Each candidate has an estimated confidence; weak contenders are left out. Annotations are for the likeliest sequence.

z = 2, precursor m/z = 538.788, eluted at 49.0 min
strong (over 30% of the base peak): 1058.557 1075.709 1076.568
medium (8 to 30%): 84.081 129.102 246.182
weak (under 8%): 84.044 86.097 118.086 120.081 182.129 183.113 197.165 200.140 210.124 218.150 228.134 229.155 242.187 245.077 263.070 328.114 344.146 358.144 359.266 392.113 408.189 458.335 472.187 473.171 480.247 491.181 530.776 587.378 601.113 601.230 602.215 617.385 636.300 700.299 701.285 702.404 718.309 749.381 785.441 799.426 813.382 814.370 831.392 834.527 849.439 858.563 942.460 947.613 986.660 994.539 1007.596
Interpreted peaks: 118.086: y1; 246.182: y2; 359.266: y3; 458.335: y4; 587.378: y5; 702.404: y6; 849.439: y7; 228.134: b2; 718.309: b6; 831.392: b7; 480.247: b8²⁺; 229.155: y2-NH3; 785.441: y7-CH4SO; 210.124: b2-H2O; 358.144: b3-NH3; 472.187: b4-H2O; 473.171: b4-NH3; 601.230: b5-H2O; 602.215: b5-NH3; 700.299: b6-H2O; 701.285: b6-NH3; 813.382: b7-H2O; 814.370: b7-NH3; 942.460: b8-NH3; 200.140: a2; 1076.568: precursor; 344.146: internal DEV; 392.113: internal M[Oxidation]DE; 491.181: internal VM[Oxidation]DE; 84.044: imm(E-H2O); 84.081: imm(K-NH3); 86.097: imm(L/I)
Best match: QVM[Oxidation]DEVIKV
Certainty: 99%
Also possible: none in contention
Modifications: oxidation on M3
Intensity explained: 54%
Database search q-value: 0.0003
From protein: Mitochondrial calcium uniporter regulator 1 (MCUR1, Q96AQ8)
Location: 259-267
Organism: Homo sapiens
Measured neutral mass: 1075.561 Da
Order taken from the database: Q1-V2

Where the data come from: Taxonomy: Homo sapiens. Conditions of this sample: run type: fraction series; strain: SK-N-MC expressing HLA-A*02:01; material: cells; health: Ewing sarcoma; treatment: untreated; extract: HLA class I peptides (bb7.2 immunoprecipitation); fraction: 1. No digest: the peptides were measured without adding a protease. Run on Orbitrap Fusion.